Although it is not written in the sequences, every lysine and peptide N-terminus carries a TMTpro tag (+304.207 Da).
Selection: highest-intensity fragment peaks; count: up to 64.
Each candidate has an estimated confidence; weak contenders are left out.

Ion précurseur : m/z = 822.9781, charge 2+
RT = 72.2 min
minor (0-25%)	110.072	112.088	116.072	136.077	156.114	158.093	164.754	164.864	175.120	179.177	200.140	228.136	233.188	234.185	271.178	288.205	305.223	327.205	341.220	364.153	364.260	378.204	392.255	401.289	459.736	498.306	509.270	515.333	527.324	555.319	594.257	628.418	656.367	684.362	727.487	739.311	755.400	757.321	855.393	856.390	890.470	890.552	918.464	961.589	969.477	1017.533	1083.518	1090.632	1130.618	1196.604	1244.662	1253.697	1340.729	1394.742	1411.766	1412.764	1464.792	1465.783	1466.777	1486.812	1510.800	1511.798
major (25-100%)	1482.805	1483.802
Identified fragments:
ion	m/z
y1	175.120
y2	288.205
y3	401.289
y4	515.333
y5	628.418
y6	727.487
y7	890.552
y8	961.589
y9	1090.632
y10	1253.697
b3	684.362
b4	755.400
b5	918.464
b6	1017.533
b7	1130.618
b8	1244.662
y1-NH3	158.093
y2-NH3	271.178
y4-NH3	498.306
a3	656.367
a5	890.470
VLN internal	327.205
LNI internal	341.220
YEA internal	364.153
immonium R-NH3	112.088
immonium Y	136.077
Possible peptides:
#1 SYEAYVLNIIR (confidence 99%)
Mods: only the fixed ones
Elemental formula: C70[13C]7H122N16[15N]2O21
Error: +12.7 ppm
Explained intensity: 37%
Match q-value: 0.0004
Source protein: Sodium/potassium-transporting ATPase subunit beta-1 (Atp1b1, P14094)
Neutral mass: 1643.942 Da
Residues the ladder does not order: none

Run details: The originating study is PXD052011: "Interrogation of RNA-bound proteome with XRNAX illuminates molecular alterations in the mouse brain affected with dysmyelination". Taxonomy: Mus musculus. Recorded for this sample: material: whole brain. Digest: trypsin. Acquisition: HCD on Q Exactive HF-X.